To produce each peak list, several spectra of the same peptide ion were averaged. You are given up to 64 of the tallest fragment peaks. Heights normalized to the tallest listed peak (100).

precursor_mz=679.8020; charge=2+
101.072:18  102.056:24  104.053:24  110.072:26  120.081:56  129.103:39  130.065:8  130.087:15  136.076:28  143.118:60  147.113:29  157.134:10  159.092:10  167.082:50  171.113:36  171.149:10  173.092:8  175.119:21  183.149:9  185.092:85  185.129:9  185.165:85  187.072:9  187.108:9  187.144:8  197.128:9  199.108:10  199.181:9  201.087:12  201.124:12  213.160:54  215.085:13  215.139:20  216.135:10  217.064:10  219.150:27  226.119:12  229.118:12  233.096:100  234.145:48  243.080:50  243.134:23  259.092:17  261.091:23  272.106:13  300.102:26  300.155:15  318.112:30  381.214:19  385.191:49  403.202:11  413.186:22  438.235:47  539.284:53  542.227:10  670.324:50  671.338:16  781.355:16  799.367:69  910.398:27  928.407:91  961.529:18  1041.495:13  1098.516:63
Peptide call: EMGLEEMTGFSK
Match confidence: very high, 99%
Also possible: none in contention
Mods: none; Theoretical neutral mass: 1357.5894 Da; Matched intensity: 63%; Residues whose order the peaks leave open: E1-M2
Assigned peaks: 102.056 [a1]; 104.053 [M immonium]; 120.081 [F immonium]; 129.103 [y1-H2O]; 130.087 [y1-NH3]; 143.118 [internal GL-CO]; 147.113 [y1]; 171.113 [internal GL]; 215.139 [internal LE-CO]; 216.135 [y2-H2O]; 233.096 [a2]; 234.145 [y2]; 243.080 [b2-H2O]; 243.134 [internal LE]; 259.092 [internal EE]; 261.091 [b2]; 300.102 [b3-H2O]; 300.155 [internal GLE]; 318.112 [b3]; 381.214 [y3]; 413.186 [b4-H2O]; 438.235 [y4]; 539.284 [y5]; 542.227 [b5-H2O]; 670.324 [y6]; 671.338 [y6 iso1]; 781.355 [y7-H2O]; 799.367 [y7]; 910.398 [y8-H2O]; 928.407 [y8]; 1041.495 [y9]; 1098.516 [y10]

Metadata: Sample from Escherichia coli. The technique used to fragment the peptides was HCD.